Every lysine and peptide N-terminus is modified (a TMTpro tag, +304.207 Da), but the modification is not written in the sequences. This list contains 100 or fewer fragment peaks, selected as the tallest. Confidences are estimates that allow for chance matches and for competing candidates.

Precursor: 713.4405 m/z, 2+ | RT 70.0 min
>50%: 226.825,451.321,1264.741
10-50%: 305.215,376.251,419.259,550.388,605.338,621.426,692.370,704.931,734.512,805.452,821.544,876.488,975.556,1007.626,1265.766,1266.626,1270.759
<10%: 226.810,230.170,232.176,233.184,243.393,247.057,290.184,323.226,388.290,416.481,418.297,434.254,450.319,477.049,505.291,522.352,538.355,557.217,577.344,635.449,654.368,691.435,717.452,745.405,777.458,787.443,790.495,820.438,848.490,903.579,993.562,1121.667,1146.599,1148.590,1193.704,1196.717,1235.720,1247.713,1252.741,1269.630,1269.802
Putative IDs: {"NWSLAVK": "99%"}
Modified residues: only the fixed ones; Chemical formula: C54[13C]14H110N12[15N]4O16; Calculated monoisotopic mass: 1424.8637 Da; Mass error: +1.9 ppm; Bond coverage: 6 of 6; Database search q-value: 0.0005
Explained peaks:
ion	m/z
whole tag	305.215
b1	419.259
y1	451.321
y2	550.388
a2	577.344
b2	605.338
y3	621.426
b3	692.370
precursor-NH3++	704.931
y4	734.512
a4	777.458
b4-H2O	787.443
b4	805.452
y5	821.544
b5	876.488
b6	975.556
y6	1007.626

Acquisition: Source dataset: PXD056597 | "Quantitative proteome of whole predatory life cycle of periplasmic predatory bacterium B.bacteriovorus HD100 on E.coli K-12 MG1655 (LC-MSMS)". The specimen is from Bdellovibrio bacteriovorus HD100. The sample: strain: HD100 and K-12 MG1655; material: cell pellet; genotype: wild type; medium: Ca/HEPES buffer. Digestion of the proteins employed trypsin. Data were collected on Orbitrap Fusion Lumos.